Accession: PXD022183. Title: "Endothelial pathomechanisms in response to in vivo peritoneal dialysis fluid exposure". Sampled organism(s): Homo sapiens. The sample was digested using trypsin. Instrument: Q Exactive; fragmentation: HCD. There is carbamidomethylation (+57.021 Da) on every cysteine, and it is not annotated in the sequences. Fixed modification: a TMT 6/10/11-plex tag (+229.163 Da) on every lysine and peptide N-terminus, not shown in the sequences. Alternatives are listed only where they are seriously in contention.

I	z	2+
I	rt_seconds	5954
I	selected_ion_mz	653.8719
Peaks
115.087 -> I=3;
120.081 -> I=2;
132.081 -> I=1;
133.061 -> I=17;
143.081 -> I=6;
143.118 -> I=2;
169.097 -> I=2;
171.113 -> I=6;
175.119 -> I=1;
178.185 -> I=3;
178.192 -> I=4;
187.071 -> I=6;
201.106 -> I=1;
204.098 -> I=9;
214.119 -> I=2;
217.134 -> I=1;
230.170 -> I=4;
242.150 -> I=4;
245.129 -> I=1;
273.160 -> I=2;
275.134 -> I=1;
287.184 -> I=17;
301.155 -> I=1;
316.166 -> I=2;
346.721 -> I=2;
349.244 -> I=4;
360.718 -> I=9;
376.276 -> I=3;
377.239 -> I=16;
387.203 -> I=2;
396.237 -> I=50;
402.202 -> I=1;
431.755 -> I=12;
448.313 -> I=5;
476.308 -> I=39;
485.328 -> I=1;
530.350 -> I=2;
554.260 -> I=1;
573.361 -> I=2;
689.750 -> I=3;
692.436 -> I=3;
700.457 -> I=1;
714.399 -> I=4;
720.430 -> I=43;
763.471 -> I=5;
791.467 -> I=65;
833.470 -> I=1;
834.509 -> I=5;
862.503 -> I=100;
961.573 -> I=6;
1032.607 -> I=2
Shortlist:
  FVPFAAVAAAN, probability 0.99
Error: +0.6 ppm; Share of listed intensity explained: 75%; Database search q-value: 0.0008; Peptide ends: one end was not made by the enzyme; Order not shown by the fragments: none
Annotation: {"133.061": "y1", "204.098": "y2", "275.134": "y3", "377.239": "b1", "476.308": "b2", "573.361": "b3", "720.430": "b4", "791.467": "b5", "862.503": "b6", "961.573": "b7", "1032.607": "b8", "187.071": "y2-NH3", "349.244": "a1", "448.313": "a2", "692.436": "a4", "763.471": "a5", "834.509": "a6", "115.087": "int(AA-CO)", "143.081": "int(AA)", "143.118": "int(AV-CO)", "171.113": "int(AV)", "214.119": "int(AAA)", "217.134": "int(PF-CO)", "242.150": "int(AAV)", "245.129": "int(PF)", "316.166": "int(PFA)", "387.203": "int(PFAA)", "120.081": "Imm-F", "230.170": "tag ion"}